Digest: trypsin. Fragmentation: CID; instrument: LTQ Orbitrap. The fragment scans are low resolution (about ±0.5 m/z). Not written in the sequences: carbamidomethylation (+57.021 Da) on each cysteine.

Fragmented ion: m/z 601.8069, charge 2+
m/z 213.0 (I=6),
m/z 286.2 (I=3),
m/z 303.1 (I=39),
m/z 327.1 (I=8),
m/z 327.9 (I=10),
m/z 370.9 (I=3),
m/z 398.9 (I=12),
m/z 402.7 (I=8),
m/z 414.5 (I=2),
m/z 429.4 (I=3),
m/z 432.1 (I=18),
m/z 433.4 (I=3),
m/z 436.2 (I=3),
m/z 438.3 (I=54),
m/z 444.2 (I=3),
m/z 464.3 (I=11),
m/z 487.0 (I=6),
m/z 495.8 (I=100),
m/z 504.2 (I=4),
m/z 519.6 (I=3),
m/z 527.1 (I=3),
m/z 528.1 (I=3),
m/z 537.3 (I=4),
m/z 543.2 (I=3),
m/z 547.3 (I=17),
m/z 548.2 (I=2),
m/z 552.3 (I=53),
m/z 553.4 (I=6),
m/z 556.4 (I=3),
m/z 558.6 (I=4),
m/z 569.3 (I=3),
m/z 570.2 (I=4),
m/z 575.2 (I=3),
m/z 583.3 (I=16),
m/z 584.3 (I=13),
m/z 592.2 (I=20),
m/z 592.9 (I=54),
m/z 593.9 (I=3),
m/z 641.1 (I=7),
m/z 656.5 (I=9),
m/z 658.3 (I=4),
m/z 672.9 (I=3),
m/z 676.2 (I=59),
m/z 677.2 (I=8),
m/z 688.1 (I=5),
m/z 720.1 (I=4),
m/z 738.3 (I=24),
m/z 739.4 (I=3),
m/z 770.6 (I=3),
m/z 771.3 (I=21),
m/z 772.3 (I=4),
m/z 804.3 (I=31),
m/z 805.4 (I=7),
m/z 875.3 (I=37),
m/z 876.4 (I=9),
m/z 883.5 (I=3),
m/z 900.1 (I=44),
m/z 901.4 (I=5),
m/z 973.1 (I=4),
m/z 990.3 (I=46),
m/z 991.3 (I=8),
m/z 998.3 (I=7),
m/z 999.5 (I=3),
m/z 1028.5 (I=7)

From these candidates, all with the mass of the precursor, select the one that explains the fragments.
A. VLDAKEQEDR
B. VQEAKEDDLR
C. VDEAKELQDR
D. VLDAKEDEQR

D (VLDAKEDEQR). How many b and y ions match? 15 for A, 3 for B, 3 for C and 19 for D.

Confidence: 99%
Fragment assignments: 213.0 is b2; 303.1 is y2; 327.9 is b3; 398.9 is b4; 432.1 is y3; 438.3 is y7^2+; 495.8 is y8^2+; 527.1 is b5; 547.3 is y4; 548.2 is y4 M+1; 552.3 is y9^2+; 592.9 is precursor-18^2+; 656.5 is b6; 676.2 is y5; 677.2 is y5 M+1; 771.3 is b7; 772.3 is b7 M+1; 804.3 is y6; 805.4 is y6 M+1; 875.3 is y7; 876.4 is y7 M+1; 900.1 is b8; 990.3 is y8; 991.3 is y8 M+1; 1028.5 is b9